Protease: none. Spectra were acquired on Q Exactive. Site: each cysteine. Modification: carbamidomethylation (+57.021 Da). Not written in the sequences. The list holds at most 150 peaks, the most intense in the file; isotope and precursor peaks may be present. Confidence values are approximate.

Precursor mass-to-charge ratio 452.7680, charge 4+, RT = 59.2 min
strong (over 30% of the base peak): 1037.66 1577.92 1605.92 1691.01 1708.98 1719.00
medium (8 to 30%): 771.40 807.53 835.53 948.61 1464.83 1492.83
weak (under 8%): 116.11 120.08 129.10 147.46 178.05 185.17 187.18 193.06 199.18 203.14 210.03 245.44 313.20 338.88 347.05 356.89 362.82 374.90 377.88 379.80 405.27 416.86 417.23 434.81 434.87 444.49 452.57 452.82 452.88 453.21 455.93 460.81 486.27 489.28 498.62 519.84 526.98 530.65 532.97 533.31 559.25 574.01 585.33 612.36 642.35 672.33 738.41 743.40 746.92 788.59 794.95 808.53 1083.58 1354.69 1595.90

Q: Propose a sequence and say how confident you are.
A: VLRTDGEPRARLGALLA
Reliability: 0.99
Not ruled out: -

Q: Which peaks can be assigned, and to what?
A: 185.17: a2, 203.14: y2, 486.27: LRTD internal, 585.33: b5, 612.36: y12 2+, 738.41: b14-NH3 2+, 743.40: a7, 746.92: b14 2+, 771.40: b7, 794.95: b15-NH3 2+, 1037.66: y10, 1464.83: a14, 1492.83: b14, 1577.92: a15, 1595.90: y15, 1605.92: b15, 1691.01: a16, 1708.98: y16, 1719.00: b16

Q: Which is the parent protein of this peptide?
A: Cholecystokinin (Cck, P09240), residues 47 to 63.

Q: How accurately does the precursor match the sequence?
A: Calculated m/z 452.7680 implies an error of 0.0 ppm.

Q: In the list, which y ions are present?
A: y2, y10, y12, y15 and y16.

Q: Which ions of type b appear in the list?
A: b5, b7, b14, b15 and b16.